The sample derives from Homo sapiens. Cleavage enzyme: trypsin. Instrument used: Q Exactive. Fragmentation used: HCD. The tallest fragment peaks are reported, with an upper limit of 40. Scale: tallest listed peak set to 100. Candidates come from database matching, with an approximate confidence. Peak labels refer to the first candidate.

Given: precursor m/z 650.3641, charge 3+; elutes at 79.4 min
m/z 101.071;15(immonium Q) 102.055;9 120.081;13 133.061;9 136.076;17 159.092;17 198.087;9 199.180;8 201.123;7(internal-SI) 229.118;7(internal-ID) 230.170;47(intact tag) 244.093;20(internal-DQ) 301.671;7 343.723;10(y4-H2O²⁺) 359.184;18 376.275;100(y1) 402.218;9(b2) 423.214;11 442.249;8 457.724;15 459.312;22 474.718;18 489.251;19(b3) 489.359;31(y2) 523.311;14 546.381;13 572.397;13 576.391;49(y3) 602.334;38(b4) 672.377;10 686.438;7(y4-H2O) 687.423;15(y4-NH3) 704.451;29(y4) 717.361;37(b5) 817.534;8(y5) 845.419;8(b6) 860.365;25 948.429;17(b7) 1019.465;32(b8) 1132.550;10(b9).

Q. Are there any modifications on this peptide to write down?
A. Yes. Reportable: a TMT 6/10/11-plex tag on the N-terminus and a TMT 6/10/11-plex tag on K14.

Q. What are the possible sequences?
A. (tmt)-GDSIDQCALIQSIK(tmt) (0.99)